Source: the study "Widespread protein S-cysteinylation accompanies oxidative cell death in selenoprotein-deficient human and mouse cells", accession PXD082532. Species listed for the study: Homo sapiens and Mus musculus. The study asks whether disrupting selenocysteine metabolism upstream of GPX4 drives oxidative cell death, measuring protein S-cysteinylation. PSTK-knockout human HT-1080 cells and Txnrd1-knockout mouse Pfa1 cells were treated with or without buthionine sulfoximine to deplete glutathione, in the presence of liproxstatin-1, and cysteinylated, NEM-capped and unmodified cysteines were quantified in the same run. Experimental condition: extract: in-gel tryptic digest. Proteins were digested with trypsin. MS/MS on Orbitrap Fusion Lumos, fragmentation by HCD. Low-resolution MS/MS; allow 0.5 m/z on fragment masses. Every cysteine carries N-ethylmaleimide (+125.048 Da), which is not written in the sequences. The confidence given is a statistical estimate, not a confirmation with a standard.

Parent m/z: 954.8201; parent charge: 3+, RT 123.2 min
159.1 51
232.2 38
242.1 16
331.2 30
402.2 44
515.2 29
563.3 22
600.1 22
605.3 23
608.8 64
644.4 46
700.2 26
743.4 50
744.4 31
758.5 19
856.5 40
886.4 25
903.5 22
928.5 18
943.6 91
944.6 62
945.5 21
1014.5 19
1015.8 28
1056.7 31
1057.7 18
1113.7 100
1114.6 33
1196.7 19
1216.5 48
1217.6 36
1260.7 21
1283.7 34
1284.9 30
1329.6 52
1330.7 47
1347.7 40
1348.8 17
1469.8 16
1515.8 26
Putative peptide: LQGTHYSVQSDIWSM[Oxidation]GLSLVELAVGR
Certainty: near certain, 99%
Molecular formula: C126H200N34O40S
Calculated mass: 2861.4382 Da
Error: +0.1 ppm
Explained intensity: 82%
From protein: Dual specificity mitogen-activated protein kinase kinase 2 (MAP2K2, P36507)
Protein's organism: Homo sapiens
Measured neutral mass: 2861.438 Da
Order not shown by the fragments: L1-Q2, G3-Y6, S7-V8, S10-D11, G25-R26
Matched peaks:
159.1 51 Imm-W
232.2 38 y2
242.1 16 b2
331.2 30 y3
402.2 44 y4
515.2 29 y5
563.3 22 unassigned
600.1 22 unassigned
605.3 23 unassigned
608.8 64 b11(2+)
644.4 46 y6
700.2 26 b6
743.4 50 y7
744.4 31 y7 isotope
758.5 19 b13(2+)
856.5 40 y8
886.4 25 b8
903.5 22 unassigned
928.5 18 unassigned
943.6 91 y9
944.6 62 y9 isotope
945.5 21 unassigned
1014.5 19 b9
1015.8 28 unassigned
1056.7 31 y10
1057.7 18 y10 isotope
1113.7 100 y11
1114.6 33 y11 isotope
1196.7 19 unassigned
1216.5 48 b11
1217.6 36 b11 isotope
1260.7 21 y12
1283.7 34 unassigned
1284.9 30 unassigned
1329.6 52 b12
1330.7 47 b12 isotope
1347.7 40 y13
1348.8 17 y13 isotope
1469.8 16 unassigned
1515.8 26 b13 or y14-H2O